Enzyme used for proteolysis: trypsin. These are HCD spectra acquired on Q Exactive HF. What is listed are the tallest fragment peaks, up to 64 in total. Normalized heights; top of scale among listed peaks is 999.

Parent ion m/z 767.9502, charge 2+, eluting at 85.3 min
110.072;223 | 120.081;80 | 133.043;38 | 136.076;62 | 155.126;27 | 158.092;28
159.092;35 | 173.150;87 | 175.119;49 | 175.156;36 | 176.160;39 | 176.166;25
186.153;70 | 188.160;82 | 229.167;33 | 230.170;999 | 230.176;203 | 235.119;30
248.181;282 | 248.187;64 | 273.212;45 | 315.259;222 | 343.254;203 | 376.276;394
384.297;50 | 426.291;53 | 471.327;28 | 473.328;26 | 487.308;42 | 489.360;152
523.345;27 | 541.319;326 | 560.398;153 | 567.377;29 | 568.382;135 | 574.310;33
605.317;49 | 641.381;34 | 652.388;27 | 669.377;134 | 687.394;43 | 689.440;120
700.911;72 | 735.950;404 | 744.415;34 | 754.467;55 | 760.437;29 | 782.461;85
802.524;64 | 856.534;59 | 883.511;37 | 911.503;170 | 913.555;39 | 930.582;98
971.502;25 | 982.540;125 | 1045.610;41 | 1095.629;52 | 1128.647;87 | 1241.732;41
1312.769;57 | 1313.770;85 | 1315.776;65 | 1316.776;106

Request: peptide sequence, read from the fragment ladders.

The precursor is at m/z 767.9502, its charge is 2+, and its neutral mass is 1533.886 Da.

y ladder as read from the C-terminus, with water plus a proton (19.018) as the base:
y1 376.276: +357.258 = K(+229.16)
y2 489.360: +113.084 = L/I
y3 560.398: +71.038 = A
y4 689.440: +129.042 = E
y5 802.524: +113.084 = L/I
y6 930.582: +128.058 = Q
y7 1045.610: +115.028 = D
Difference between MH+ and the last y ion: 489.28 = a gap that fits L/I + M(+15.99), or P + Y, after taking off the terminal +229.16 (order open)

b ladder as read from the N-terminus, with a proton (1.007) as the base:
b1 343.254: +342.247 = L/I with the terminal +229.16
b3 605.317: +262.063 = a gap that fits D + M(+15.99), or M + M (order open)

Joining the ladders at b 343.254 and y 1045.610: 147.04 = M(+15.99)

The peptide matched here is (+229.16)-LM(+15.99)DQLEALK(+229.16); its mass is calculated as 1533.884 Da. The masses do not tell L from I, so that choice is not read from the ladders.

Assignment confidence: 99%
Annotation: whole tag at 230.170; a1 at 315.259; b1 at 343.254; y1 at 376.276; b2-CH4SO at 426.291; y2 at 489.360; b3-CH4SO at 541.319; y3 at 560.398; b3 at 605.317; b4-CH4SO at 669.377; y4 at 689.440; precursor-CH4SO++ at 735.950; b5-CH4SO at 782.461; y5 at 802.524; b6-CH4SO at 911.503; y6-NH3 at 913.555; y6 at 930.582; b7-CH4SO at 982.540; y7 at 1045.610; b8-CH4SO at 1095.629; y8-CH4SO at 1128.647